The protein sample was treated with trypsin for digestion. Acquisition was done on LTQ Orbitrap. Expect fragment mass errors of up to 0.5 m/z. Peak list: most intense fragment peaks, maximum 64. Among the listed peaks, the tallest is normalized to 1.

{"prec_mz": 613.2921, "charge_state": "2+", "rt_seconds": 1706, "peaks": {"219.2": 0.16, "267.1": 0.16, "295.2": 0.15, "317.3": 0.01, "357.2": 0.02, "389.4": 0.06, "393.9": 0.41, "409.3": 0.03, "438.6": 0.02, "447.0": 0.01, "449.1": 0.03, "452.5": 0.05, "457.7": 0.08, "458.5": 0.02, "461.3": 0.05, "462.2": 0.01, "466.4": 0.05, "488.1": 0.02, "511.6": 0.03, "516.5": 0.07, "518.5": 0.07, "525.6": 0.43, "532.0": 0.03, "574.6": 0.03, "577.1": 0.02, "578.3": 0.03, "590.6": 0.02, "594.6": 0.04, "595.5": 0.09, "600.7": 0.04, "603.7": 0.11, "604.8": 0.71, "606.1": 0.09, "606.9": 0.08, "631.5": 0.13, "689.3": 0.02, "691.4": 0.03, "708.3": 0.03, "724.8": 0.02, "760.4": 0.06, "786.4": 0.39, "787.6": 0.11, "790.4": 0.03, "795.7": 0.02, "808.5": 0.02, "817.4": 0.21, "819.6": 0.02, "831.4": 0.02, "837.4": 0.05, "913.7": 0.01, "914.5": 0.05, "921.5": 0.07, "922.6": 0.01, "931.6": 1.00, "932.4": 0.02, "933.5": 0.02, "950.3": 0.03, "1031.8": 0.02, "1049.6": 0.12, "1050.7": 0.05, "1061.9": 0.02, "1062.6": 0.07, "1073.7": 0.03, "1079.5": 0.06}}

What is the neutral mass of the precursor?
1224.570 Da, where the mass equals 2 times (m/z − 1.00728).

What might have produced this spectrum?
YMNGELELEK
Assignment confidence: 0.99

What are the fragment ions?
a2	267.1
b2	295.2
y3	389.4
b3	409.3
b4-NH3	449.1
y4	518.5
y9++	532.0
b5-NH3	578.3
b5	595.5
precursor-H2O++	604.8
y5	631.5
b6-NH3	691.4
b6	708.3
y6	760.4
y7	817.4
b7	837.4
y8-NH3	914.5
y8	931.6
b8-NH3	933.5
b9	1079.5

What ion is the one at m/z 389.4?
m/z 389.4: y3, the last 3 residues (LEK), charge 1+.

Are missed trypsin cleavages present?
None present.